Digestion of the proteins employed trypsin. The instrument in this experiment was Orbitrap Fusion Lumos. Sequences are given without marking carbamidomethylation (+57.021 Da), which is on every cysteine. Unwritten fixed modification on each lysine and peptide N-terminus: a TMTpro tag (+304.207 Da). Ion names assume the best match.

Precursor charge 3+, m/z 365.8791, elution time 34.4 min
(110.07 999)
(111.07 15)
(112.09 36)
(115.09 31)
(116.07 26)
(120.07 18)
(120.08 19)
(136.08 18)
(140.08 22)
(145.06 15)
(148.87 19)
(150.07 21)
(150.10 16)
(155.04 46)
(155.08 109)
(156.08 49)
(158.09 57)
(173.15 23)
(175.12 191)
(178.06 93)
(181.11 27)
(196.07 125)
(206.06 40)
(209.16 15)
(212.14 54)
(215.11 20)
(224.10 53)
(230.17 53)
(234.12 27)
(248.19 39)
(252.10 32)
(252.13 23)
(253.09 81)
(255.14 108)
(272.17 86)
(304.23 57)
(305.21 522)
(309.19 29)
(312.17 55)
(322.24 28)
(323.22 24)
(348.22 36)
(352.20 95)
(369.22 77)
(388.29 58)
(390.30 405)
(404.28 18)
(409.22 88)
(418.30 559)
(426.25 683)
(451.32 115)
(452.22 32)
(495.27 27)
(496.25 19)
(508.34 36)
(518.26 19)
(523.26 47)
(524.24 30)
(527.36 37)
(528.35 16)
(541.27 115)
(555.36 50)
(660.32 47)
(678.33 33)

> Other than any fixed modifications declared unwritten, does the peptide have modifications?
Yes. To report: deamidation on N3.

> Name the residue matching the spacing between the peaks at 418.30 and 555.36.
gap=137.06; residue=histidine (H); residue mass=137.06

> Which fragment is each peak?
[(175.12, "y1 +R"), (272.17, "y2 +P"), (369.22, "y3 +P"), (426.25, "y4 +G"), (541.27, "y5 +N[Deamidated]"), (678.33, "y6 +H"), (418.30, "b1 +L"), (555.36, "b2 +H"), (158.09, "y1-NH3"), (255.14, "y2-NH3"), (352.20, "y3-NH3"), (409.22, "y4-NH3"), (524.24, "y5-NH3"), (390.30, "a1"), (527.36, "a2"), (155.08, "int. GP"), (252.13, "int. GPP"), (253.09, "int. HN[Deamidated]"), (110.07, "immonium H"), (112.09, "immonium R-NH3"), (305.21, "whole tag")]

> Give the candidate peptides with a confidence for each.
- LHN[Deamidated]GPPR - high, 99%

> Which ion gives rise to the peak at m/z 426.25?
Peak m/z 426.25 -> y4: the last 4 residues (GPPR), charge 1+.

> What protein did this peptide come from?
Xylosyltransferase 1 (Xylt1, Q811B1), residues 852 to 858.

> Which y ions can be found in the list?
y1, y2, y3, y4, y5 and y6.